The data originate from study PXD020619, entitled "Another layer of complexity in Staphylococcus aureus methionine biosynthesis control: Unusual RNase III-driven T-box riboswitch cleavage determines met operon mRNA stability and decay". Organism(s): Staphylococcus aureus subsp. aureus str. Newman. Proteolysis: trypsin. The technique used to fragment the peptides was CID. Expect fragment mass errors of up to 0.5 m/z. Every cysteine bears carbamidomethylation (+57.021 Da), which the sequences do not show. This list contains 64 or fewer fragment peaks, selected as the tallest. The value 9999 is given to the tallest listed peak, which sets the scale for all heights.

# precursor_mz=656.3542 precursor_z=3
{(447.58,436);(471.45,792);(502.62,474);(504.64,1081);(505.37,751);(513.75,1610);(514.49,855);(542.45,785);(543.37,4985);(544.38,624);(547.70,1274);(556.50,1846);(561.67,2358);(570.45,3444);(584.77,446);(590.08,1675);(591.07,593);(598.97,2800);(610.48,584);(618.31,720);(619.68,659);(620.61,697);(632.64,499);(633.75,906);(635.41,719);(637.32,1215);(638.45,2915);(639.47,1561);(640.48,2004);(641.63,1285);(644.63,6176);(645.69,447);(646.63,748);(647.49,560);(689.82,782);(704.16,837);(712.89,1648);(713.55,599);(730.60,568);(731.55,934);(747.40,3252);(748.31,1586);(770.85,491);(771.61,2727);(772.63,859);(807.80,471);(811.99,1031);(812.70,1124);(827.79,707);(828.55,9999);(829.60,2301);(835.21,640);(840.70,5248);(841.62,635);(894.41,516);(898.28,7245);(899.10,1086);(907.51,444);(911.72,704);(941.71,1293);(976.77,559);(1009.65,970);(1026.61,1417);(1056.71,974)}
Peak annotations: {"y5": 543.37, "y7 +ID": 771.61, "y8 +G": 828.55, "y9 +L": 941.71, "y9^2": 471.45, "y10 +D": 1056.71, "y11^2 +Y": 610.48, "b5": 635.41, "b8 +LYD": 1026.61, "b8^2": 513.75, "b9^2 +L": 570.45, "b10^2 +G": 598.97, "b12^2 +ID": 712.89, "b14^2 +PF": 835.21, "y6-18": 640.48, "b6-18": 730.60, "b10-18^2": 590.08, "b12-18^2": 704.16, "b16-18^2": 898.28, "y13^2 or b6-17": 731.55, "y5 M+1": 544.38, "y7 M+1": 772.63, "y8 M+1": 829.60}
Top candidate: QK[Label:13C(6)15N(2)]LQELYDLGIDPFGSK[Label:13C(6)15N(2)]
Probability correct: 0.99
Alternative assignments: none in contention
Elemental formula: C77[13C]12H139N17[15N]4O28; Theoretical neutral mass: 1966.0382 Da; Bonds covered: 8 of 16; Order taken from the database: Q1-E5, I11-D12, P13-F14, G15-K17